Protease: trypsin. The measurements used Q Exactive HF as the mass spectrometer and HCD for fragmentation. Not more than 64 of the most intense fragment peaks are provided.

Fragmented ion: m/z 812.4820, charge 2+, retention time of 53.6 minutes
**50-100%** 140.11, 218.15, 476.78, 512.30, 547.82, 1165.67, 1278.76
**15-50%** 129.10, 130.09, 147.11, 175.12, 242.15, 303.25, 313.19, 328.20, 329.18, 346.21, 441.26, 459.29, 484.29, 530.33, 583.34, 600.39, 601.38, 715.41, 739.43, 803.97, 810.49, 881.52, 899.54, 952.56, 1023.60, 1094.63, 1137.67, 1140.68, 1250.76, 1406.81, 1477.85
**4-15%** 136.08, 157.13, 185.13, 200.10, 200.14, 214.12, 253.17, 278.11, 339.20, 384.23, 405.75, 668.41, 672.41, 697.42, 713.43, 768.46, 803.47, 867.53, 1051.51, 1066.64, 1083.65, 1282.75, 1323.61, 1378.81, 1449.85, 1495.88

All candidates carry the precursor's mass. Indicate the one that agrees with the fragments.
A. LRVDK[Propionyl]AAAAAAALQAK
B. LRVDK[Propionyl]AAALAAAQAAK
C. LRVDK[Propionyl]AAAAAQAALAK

Option A, LRVDK[Propionyl]AAAAAAALQAK. Matched b and y fragment ions: 23 for A, 11 for B and 17 for C.

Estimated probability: 0.90
Peak assignments:
mz,ion
129.10,y1-H2O
130.09,y1-NH3
147.11,y1
157.13,int AL-CO
185.13,int AL
200.10,int QA
200.14,y2-H2O
214.12,int AAA
218.15,y2
242.15,int LQ
253.17,b2-NH3
313.19,int ALQ
328.20,y3-H2O
329.18,y3-NH3
346.21,y3
384.23,int AALQ
441.26,b8++
459.29,y4
476.78,b9++
484.29,b4
512.30,b10++
530.33,y5
547.82,b11++
583.34,b12++
668.41,b5
672.41,y7
803.47,p-H2O++
803.97,p-NH3++
810.49,b7
881.52,b8
952.56,b9
1023.60,b10
1066.64,a11
1094.63,b11
1140.68,y12
1165.67,b12
1250.76,a13
1278.76,b13
1378.81,a14
1406.81,b14
1449.85,a15
1477.85,b15